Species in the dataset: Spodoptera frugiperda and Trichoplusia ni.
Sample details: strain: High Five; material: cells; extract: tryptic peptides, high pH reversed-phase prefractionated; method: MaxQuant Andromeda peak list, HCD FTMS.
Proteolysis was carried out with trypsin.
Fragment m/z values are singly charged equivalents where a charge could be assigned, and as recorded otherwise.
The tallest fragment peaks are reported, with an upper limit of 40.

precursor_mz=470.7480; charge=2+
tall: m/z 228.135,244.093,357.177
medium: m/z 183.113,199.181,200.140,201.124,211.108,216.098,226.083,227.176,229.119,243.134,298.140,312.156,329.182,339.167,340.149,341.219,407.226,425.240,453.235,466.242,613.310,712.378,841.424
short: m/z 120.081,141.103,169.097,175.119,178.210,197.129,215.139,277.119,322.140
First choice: VEVFGSFR (almost certain, 99%)
Monoisotopic mass: 939.4814 Da
Precursor error: +0.0 ppm
Bonds covered: 5 of 7
Fragment ions: 120.08 imm(F), 175.12 y1, 201.12 a2, 211.11 b2-H2O, 229.12 b2, 466.24 y4, 613.31 y5, 712.38 y6, 841.42 y7